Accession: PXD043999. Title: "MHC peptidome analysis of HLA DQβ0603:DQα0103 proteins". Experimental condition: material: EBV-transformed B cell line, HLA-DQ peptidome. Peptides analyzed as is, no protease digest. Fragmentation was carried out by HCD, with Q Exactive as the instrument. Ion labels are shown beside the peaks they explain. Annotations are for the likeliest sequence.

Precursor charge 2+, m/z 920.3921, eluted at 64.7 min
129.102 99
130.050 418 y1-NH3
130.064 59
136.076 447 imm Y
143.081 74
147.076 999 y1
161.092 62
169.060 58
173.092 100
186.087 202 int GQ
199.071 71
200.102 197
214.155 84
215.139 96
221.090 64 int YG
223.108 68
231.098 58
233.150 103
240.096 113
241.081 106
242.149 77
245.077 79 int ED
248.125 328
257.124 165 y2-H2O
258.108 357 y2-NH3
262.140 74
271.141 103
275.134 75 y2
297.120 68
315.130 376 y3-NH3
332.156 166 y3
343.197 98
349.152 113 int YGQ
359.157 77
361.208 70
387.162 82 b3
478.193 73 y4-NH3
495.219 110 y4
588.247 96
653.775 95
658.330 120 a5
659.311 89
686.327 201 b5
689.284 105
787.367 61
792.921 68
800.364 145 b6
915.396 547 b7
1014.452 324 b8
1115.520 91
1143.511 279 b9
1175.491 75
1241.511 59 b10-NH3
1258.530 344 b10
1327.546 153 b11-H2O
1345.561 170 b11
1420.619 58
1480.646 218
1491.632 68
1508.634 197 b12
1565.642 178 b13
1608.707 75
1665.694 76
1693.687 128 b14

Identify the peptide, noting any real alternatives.
DDRWINDVEDSYGQQ (confident, 99%)

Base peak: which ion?
m/z 147.076 is labelled y1, which refers to the last residue (Q), charge 1+.

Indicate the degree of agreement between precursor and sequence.
The error is -0.6 ppm, given a calculated m/z of 920.3926.